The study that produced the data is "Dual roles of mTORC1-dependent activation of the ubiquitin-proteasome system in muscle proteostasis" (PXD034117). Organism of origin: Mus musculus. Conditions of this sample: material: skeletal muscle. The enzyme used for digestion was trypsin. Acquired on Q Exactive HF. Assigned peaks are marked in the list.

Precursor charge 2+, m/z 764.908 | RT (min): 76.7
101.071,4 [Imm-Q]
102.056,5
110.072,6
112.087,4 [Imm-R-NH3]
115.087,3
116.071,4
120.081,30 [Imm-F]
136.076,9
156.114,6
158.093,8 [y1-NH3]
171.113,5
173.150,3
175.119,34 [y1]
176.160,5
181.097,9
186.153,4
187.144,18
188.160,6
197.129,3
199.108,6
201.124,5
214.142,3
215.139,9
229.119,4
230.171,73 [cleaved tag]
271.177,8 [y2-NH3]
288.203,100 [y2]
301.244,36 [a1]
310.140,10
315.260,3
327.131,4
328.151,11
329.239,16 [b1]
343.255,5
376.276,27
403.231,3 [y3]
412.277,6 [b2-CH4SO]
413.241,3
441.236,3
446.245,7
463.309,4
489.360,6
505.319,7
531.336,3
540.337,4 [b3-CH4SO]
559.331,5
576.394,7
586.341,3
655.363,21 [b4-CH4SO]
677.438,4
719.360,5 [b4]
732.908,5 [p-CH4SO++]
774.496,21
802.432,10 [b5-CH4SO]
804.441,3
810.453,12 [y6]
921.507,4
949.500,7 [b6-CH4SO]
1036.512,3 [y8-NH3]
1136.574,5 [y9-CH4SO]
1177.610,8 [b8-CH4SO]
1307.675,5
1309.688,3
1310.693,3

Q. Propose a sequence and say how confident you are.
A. (tmt)-VM(ox)QDFFIDLR
Match confidence: almost certain, 99%